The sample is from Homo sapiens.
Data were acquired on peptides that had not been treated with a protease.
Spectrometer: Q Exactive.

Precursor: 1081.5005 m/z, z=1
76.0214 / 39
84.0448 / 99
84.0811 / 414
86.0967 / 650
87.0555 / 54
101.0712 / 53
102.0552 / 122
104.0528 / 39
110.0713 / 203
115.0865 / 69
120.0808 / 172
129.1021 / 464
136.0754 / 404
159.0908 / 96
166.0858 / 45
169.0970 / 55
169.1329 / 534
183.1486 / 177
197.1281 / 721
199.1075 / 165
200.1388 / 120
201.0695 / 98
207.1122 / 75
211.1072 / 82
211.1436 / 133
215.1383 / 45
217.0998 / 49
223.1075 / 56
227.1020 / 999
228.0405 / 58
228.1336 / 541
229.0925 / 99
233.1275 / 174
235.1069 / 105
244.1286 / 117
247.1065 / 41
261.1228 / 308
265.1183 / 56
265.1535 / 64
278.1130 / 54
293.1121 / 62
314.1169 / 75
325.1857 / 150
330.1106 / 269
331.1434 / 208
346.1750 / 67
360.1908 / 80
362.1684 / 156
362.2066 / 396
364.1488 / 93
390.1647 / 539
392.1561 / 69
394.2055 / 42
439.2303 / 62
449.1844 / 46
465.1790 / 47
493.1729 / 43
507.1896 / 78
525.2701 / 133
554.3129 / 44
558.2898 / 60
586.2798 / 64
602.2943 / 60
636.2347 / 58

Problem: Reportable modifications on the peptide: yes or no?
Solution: None.

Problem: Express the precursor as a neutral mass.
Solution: 1080.493 Da, from (m/z − 1.00728) × 1.

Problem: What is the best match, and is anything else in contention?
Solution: NLCPEYPVF
Posterior probability: 0.99

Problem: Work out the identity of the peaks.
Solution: imm(E-H2O) 84.0448 | imm(L/I) 86.0967 | a1 87.0555 | imm(E) 102.0552 | imm(F) 120.0808 | imm(Y) 136.0754 | y1 166.0858 | a2 200.1388 | b2 228.1336 | y2 265.1535 | int CPE 330.1106 | b3 331.1434 | int YPV 360.1908 | y3 362.2066 | int PEY 390.1647 | int CPEY 493.1729 | y4 525.2701

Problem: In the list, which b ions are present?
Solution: b2 and b3.